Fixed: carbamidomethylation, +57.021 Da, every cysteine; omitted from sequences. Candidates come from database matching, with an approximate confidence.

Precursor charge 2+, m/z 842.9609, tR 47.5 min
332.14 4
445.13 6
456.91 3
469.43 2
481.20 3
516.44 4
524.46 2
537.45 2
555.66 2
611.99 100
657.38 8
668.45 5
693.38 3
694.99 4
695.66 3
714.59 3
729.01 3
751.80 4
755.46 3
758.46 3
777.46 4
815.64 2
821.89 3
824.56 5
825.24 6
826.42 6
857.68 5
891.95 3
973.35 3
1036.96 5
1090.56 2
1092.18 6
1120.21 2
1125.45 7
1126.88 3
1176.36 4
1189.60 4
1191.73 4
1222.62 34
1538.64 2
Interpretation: DFSLPPTGPTILDLAK [0.99]
Modifications: none
Chemical formula: C78H125N17O24
Precursor error: -0.6 ppm
Protein match: Phosphopentomutase (deoB, A0A136WBJ8)
Species: Anaerotignum neopropionicum
Measured neutral mass: 1683.907 Da
Order not shown by the fragments: D1-S3, P9-K16
What each peak is:
1222.62,y_12
611.99,y_12²⁺
668.45,y_13²⁺
657.38,b_6
758.46,b_7
815.64,b_8
755.46,y_7-H2O
332.14,b_3-H2O
445.13,b_4-H2O

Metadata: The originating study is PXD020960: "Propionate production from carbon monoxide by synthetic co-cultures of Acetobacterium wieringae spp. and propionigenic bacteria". The study covers Acetobacterium wieringae and Anaerotignum neopropionicum DSM 3847. The sample: strain: Acetobacterium wieringae strain JM + Anaerotignum neopropionicum DSM 3847; material: cell pellet; treatment: carbon monoxide with 20 mM acetate; medium: basal medium with 1 mM formate, 0.1 g/L yeast extract, 20 mM acetate, CO/N2/CO2 (50:30:20) headspace; time: day 15; extract: SDS lysate, in-gel trypsin digest; fraction: gel slice 1. Digestion was done with trypsin. MS/MS on LTQ Orbitrap, fragmentation by CID. The fragment scans are low resolution (about ±0.5 m/z).